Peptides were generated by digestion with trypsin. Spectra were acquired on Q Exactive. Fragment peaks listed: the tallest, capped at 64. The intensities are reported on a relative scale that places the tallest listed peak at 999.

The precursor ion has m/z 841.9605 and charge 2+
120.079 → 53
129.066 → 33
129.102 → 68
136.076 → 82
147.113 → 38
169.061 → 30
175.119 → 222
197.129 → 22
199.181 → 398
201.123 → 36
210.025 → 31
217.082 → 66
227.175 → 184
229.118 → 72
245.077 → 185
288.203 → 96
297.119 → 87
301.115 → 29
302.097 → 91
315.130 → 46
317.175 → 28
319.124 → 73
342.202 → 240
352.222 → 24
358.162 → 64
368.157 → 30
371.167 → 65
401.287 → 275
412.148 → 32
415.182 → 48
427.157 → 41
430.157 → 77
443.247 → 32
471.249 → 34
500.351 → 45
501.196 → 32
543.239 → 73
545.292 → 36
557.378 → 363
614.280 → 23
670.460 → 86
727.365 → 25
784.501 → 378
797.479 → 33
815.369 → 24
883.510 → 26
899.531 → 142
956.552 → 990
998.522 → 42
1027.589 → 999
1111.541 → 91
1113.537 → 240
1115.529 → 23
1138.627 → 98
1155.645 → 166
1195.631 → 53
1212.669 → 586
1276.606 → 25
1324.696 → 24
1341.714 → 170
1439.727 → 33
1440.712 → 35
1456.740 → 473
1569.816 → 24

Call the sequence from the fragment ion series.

For precursor m/z 841.9605 and charge 2+: neutral mass 1681.906 Da.

With water plus a proton (19.018) as the starting point, the y ladder from the C-terminus reads:
y1 175.119: +156.101 = R
y2 288.203: +113.084 = L/I
y3 401.287: +113.084 = L/I
y 670.460: +269.173 = tentatively L/I + R, order unknown
y 784.501: +114.041 = N
y 899.531: +115.030 = D
y 956.552: +57.021 = G
y 1027.589: +71.037 = A
y 1155.645: +128.056 = Q
y 1212.669: +57.024 = G
y 1341.714: +129.045 = maybe E
y 1456.740: +115.026 = D
y 1569.816: +113.076 = L/I
End of the y ladder to MH+: 113.10 = L/I

b ladder as read from the N-terminus, with a proton (1.007) as the base:
b2 227.175: +226.168 = maybe L/I + L/I
b3 342.202: +115.027 = D
b4 471.249: +129.047 = maybe E
b 727.365: +256.116 = maybe Q + Q

Result: LLD[129.047]GQAGDN[269.173]LLR, incomplete where a mass is shown. Any L could be I.

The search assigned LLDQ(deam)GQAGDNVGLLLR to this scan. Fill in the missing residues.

129.047: Q(deam), 129.043 by calculation
269.173: VGL, 269.174 by calculation
Its calculated mass is 1681.900 Da, and the precursor gives 1681.906.

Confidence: 0.99
Assigned peaks: {"175.119": "y1", "288.203": "y2", "401.287": "y3", "670.460": "y6", "784.501": "y7", "899.531": "y8", "956.552": "y9", "1027.589": "y10", "1155.645": "y11", "1212.669": "y12", "1341.714": "y13", "1456.740": "y14", "1569.816": "y15", "227.175": "b2", "342.202": "b3", "471.249": "b4", "727.365": "b7", "1138.627": "y11-NH3", "1324.696": "y13-NH3", "199.181": "a2", "443.247": "a4", "129.066": "int(AG)", "201.123": "int(LD-CO)", "217.082": "int(DQ(deam)-CO)", "229.118": "int(LD)", "245.077": "int(DQ(deam))", "302.097": "int(DQ(deam)G)", "315.130": "int(Q(deam)GQ)", "358.162": "int(LDQ(deam))", "415.182": "int(LDQ(deam)G)", "430.157": "int(DQ(deam)GQ)"}